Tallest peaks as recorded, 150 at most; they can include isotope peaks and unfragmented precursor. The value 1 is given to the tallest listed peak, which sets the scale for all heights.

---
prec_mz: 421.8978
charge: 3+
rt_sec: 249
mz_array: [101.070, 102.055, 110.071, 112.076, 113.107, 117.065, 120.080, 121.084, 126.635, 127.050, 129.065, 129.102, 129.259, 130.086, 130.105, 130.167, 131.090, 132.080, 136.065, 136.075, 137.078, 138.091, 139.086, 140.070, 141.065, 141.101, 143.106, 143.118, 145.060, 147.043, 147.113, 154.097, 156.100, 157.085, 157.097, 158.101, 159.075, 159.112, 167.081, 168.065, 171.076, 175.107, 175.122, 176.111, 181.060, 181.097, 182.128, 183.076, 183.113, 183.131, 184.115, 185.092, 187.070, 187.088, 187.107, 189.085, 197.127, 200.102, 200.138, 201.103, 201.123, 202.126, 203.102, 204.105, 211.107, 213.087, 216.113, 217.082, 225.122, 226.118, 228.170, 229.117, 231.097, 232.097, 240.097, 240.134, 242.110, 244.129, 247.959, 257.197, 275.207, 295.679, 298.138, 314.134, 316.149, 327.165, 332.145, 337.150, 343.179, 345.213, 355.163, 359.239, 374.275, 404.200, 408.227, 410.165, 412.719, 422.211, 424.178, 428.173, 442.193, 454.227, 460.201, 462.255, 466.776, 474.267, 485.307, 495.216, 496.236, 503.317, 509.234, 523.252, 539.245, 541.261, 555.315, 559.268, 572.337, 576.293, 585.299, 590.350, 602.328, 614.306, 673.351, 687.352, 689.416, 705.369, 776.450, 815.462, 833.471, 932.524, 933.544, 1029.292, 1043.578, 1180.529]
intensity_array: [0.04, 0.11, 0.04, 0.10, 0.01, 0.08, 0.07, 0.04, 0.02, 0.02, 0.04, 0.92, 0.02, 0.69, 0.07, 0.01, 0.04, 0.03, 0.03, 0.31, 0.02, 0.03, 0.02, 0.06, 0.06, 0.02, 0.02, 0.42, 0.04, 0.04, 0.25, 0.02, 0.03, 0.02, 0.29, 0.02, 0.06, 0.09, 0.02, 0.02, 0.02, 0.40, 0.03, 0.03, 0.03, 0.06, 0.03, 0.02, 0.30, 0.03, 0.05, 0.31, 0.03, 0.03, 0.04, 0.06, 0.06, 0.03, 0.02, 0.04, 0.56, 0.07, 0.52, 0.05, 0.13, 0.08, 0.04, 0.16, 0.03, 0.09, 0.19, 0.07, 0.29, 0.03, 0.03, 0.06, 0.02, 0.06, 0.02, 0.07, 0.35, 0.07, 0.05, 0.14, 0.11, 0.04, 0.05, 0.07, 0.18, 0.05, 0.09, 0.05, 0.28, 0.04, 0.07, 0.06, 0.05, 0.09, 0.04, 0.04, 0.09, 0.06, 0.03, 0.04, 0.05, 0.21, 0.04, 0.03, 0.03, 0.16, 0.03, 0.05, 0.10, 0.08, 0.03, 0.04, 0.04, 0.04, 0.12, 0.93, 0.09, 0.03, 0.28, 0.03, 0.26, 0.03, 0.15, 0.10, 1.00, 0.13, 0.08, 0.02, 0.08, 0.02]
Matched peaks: 147.113: y1 +K, 275.207: y2 +K, 374.275: y3 +V, 503.317: y4 +E, 590.350: y5 +S, 295.679: y5^2, 689.416: y6 +V, 345.213: y6^2, 776.450: y7 +S, 833.471: y8 +G, 466.776: y9^2 +V, 203.102: b2 +TT, 332.145: b3 +E, 129.102: y1-H2O, 130.086: y1-NH3, 257.197: y2-H2O, 485.307: y4-H2O, 572.337: y5-H2O, 815.462: y8-H2O, 1043.578: y10-H2O, 185.092: b2-H2O, 314.134: b3-H2O, 175.107: a2, 117.065: internal GS-CO, 127.050: internal GS-H2O, 145.060: internal GS, 157.097: internal VG, 159.112: internal SV-CO, 187.107: internal SV, 189.085: internal SE-CO, 201.123: internal EV-CO, 211.107: internal EV-H2O, 213.087: internal TE-H2O, 217.082: internal SE, 226.118: internal VGS-H2O, 228.170: internal VK, 229.117: internal EV, 231.097: internal TE, 244.129: internal VGS, 298.138: internal VSE-H2O, 316.149: internal VSE, 102.055: E immonium, 130.105: y1-H2O isotope, 131.090: y1-NH3 isotope, 158.101: internal VG isotope, 176.111: a2 isotope, 202.126: internal EV-CO isotope, 204.105: b2 isotope, 232.097: internal TE isotope
Interpretation: TTEVGSVSEVKK
How sure: confident
Mods: none; Theoretical neutral mass: 1262.6718 Da; Mass error: -0.2 ppm; Matched intensity: 65%; Cleavages seen: 10 of 11; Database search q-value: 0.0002; Residues whose order the peaks leave open: none

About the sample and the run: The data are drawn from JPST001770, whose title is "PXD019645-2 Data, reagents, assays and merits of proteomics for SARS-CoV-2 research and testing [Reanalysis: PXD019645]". Proteins were subjected to digestion with trypsin. Spectra were acquired on Orbitrap Fusion Lumos.